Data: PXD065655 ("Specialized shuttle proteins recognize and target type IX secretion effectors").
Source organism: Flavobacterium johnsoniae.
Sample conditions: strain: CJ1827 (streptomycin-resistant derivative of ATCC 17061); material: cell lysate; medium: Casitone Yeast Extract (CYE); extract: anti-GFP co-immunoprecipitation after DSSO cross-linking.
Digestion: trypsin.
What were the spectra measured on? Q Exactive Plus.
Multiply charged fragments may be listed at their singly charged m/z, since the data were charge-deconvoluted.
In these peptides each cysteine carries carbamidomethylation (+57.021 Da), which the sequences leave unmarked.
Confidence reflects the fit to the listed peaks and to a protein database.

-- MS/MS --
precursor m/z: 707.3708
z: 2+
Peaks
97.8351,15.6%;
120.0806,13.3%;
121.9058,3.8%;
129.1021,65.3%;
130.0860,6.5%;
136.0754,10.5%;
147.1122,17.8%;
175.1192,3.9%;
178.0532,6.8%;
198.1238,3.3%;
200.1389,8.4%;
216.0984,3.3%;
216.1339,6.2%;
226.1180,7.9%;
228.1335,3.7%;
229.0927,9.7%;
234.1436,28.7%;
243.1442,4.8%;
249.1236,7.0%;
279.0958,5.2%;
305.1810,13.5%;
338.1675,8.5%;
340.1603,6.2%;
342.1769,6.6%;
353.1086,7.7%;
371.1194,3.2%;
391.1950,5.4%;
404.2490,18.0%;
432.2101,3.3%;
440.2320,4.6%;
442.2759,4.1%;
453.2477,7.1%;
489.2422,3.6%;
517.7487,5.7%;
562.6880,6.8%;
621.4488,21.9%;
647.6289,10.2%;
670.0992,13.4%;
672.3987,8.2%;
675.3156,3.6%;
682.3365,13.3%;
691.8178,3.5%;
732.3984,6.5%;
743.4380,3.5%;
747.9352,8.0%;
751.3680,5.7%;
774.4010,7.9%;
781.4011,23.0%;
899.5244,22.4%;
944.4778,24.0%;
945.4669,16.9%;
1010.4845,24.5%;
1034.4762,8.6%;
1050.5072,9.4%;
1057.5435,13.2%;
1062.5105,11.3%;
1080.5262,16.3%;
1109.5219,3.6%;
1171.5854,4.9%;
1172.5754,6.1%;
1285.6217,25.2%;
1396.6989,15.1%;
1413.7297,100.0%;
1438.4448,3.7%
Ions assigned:
mz,ion
147.1122,y1
234.1436,y2
305.1810,y3
404.2490,y4
682.3365,y6
781.4011,y7
944.4778,y8
1057.5435,y9
1171.5854,y10
1285.6217,y11
243.1442,b2
732.3984,b6
1010.4845,b8
129.1021,y1-18
130.0860,y1-17
216.1339,y2-18
226.1180,b2-17
340.1603,b3-17
453.2477,b4-17
1413.7297,prec
342.1769,internal-NNL
391.1950,internal-NLY
136.0754,imm(Y)
Proposed sequence: KNNLYVYDVASK, 99%
Modified residues: none
Precursor mass error: -2.1 ppm
Share of listed intensity explained: 57%
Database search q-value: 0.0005
Organism: Flavobacterium johnsoniae
Residues the ladder does not order: Y7-D8